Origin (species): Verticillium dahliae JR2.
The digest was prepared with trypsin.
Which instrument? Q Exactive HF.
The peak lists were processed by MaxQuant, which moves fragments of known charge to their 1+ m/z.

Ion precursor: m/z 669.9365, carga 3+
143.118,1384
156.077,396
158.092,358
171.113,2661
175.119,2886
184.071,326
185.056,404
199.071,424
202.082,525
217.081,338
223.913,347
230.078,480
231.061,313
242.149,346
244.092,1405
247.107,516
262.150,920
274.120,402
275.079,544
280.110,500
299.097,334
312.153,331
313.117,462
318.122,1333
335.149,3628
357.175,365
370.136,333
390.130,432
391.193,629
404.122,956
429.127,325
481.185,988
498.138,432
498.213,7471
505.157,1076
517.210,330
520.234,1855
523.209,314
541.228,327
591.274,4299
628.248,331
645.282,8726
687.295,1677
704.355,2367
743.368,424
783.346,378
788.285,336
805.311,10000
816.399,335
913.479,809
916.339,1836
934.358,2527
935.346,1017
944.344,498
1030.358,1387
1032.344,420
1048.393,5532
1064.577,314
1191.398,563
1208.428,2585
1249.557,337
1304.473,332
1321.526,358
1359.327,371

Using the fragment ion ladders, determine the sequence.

The precursor ion (m/z 669.9365, charge 3+) has a neutral mass of 2006.788 Da.

Starting from water plus a proton (19.018), the y series reads from the C-terminus:
y1 175.119: +156.101 = R
y2 335.149: +160.030 = C(+57.02)
y3 498.213: +163.064 = Y
y4 645.282: +147.069 = F
y5 805.311: +160.029 = C(+57.02)
y6 934.358: +129.047 = E
y7 1048.393: +114.035 = N
y8 1208.428: +160.035 = C(+57.02)
What remains between the final y ion and the whole peptide (MH+)? 799.37 = an open gap

The b series is read from the N-terminus and starts from a proton (1.007):
b2 171.113: +170.106 = possibly A + V, or G + L/I
b3 242.149: +71.036 = A
b4 357.175: +115.026 = D
b(n) 687.295: +330.120 = an open gap

b 687.295 plus y 1208.428 differs from the neutral mass plus two protons by 113.08 = L/I

What the steps support is <gap 170.106>AD<gap 330.120>LC(+57.02)NEC(+57.02)FYC(+57.02)R; they leave the rest open. L stands for leucine or isoleucine, which have the same mass.

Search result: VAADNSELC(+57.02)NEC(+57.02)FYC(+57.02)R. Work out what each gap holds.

- VA: calculated 170.106, observed 170.106
- NSE: calculated 330.118, observed 330.120
Calculated mass 2006.792 Da; observed 2006.788 Da.

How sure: firm, 99%
Annotation:
143.118,a2
158.092,y1-NH3
171.113,b2
175.119,y1
184.071,int. NS-H2O
199.071,int. SE-H2O
202.082,int. NS
217.081,int. SE
230.078,int. DN
242.149,b3
244.092,int. NE
274.120,int. LC(+57.02)
275.079,int. C(+57.02)N
318.122,y2-NH3
335.149,y2
357.175,b4
404.122,int. C(+57.02)NE
481.185,y3-NH3
498.213,y3
517.210,int. ELC(+57.02)N
541.228,b6-NH3
645.282,y4
687.295,b7
783.346,b8-NH3
788.285,y5-NH3
805.311,y5
916.339,y6-H2O
934.358,y6
1048.393,y7
1191.398,y8-NH3
1208.428,y8
1304.473,y9-NH3